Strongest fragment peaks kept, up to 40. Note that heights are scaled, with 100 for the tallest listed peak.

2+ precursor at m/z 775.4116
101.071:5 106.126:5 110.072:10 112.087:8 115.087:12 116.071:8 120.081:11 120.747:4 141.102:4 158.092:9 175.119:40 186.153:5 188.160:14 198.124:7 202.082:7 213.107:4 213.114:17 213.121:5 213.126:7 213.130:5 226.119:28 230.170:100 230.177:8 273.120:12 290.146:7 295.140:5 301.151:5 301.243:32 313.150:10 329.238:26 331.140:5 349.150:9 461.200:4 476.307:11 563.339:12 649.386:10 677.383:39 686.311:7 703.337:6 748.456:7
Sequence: [TMT6plex]-VFSNVAPQSTDR
Reliability: high, 99%
Modifications: a TMT 6/10/11-plex tag on the N-terminus
Calculated mass: 1548.8099 Da
Intensity explained: 78%
Neutral mass: 1548.809 Da
What each peak is:
| m/z | ion |
|---|---|
| 101.071 | imm Q |
| 112.087 | imm R-NH3 |
| 120.081 | imm F |
| 158.092 | y1-NH3 |
| 175.119 | y1 |
| 198.124 | internal PQ-CO |
| 202.082 | internal SN |
| 226.119 | internal PQ |
| 230.170 | tag ion |
| 273.120 | y2-NH3 |
| 290.146 | y2 |
| 295.140 | internal PQS-H2O |
| 301.151 | internal SNV |
| 301.243 | a1 |
| 313.150 | internal PQS |
| 329.238 | b1 |
| 331.140 | internal FSN-H2O |
| 349.150 | internal FSN |
| 461.200 | y4-NH3 |
| 476.307 | b2 |
| 563.339 | b3 |
| 649.386 | a4 |
| 677.383 | b4 |
| 686.311 | y6-NH3 |
| 703.337 | y6 |

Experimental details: The sample material stems from Drosophila melanogaster. Conditions of this sample: material: whole embryos; time: 3-5 h after egg laying (post-MZT); extract: iPOND streptavidin pull-down of EdU-labelled nascent chromatin; multiplexed conditions: EdU pulse and thymidine chase replicates. The protein sample was treated with trypsin for digestion. Method used for fragmentation: HCD.